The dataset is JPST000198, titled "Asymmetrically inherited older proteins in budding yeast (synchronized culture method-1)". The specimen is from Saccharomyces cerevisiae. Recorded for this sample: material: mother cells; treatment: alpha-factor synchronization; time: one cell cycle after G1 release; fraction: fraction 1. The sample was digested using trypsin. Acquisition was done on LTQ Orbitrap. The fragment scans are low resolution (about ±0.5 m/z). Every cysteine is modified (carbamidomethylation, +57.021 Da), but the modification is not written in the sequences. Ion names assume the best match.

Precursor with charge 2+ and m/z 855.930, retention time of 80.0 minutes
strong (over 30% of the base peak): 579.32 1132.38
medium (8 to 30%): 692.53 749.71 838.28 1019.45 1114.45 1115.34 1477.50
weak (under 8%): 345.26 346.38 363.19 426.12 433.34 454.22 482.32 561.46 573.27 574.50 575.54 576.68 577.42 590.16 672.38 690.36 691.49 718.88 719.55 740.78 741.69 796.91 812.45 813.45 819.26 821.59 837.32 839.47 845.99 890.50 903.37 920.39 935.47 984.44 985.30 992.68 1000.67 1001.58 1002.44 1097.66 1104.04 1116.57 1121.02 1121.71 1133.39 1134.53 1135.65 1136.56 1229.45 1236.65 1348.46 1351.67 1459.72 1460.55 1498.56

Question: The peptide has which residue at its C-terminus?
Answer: The residue is lysine (K).

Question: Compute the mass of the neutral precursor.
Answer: 1709.845 Da, obtained as 2 × (m/z − 1.00728).

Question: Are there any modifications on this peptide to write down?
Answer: Affirmative: a heavy SILAC label on K15.

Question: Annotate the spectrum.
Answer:
573.27 b5-NH3
579.32 y5
692.53 y6
719.55 b6
749.71 y13++
821.59 y7
935.47 y8
992.68 y9
1001.58 b9-H2O
1002.44 b9-NH3
1019.45 b9
1114.45 b10-H2O
1115.34 b10-NH3
1121.71 y10
1132.38 b10
1133.39 b10 M+1
1236.65 y11
1351.67 y12
1498.56 y13

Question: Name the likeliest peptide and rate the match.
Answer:
* VIFDDEGNEIPLESK[Label:13C(6)]	0.99

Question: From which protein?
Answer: Ribosomal RNA-processing protein 14 (RRP14, P36080), residues 133 to 147.

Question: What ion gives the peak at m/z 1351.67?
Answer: The ion observed at m/z 1351.67 is y12. It represents the last 12 residues (DDEGNEIPLESK), charge 1+.